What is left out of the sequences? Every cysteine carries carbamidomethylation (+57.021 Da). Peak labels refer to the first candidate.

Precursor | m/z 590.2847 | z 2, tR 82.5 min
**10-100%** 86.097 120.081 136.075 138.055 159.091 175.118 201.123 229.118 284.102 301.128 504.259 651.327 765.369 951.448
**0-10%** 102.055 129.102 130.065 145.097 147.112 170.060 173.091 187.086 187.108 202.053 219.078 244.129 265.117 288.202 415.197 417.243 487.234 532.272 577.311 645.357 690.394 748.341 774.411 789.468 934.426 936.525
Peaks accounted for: 175.118 (y1), 504.259 (y4), 651.327 (y5), 765.369 (y6), 951.448 (y7), 229.118 (b2), 415.197 (b3), 487.234 (y4-NH3), 748.341 (y6-NH3), 934.426 (y7-NH3), 201.123 (a2), 301.128 (internal WN), 86.097 (immonium L/I), 120.081 (immonium F), 159.091 (immonium W)
Putative peptide: DLWNFPMTR
Confidence: firm, 99%
Modified residues: none
Molecular formula: C54H78N14O14S
Calculated monoisotopic mass: 1178.5543 Da
Mass error: +0.5 ppm
Intensity explained: 71%
Bond coverage: 5 of 8
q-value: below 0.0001
Taxon: Nasonia vitripennis
Probable co-eluting peptide: TAAFVLAMLSR/2 at m/z 590.33, with 173.091 (b2), 244.129 (b3), 577.311 (y5), 690.394 (y6), 789.468 (y7), 936.525 (y8)

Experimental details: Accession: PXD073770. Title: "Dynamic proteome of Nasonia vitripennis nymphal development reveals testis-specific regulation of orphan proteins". The sample was prepared from Nasonia vitripennis. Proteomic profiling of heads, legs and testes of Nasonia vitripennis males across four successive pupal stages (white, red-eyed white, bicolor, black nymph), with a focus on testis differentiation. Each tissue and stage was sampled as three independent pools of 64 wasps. Protease for the digest: trypsin. Instrument = Q Exactive HF.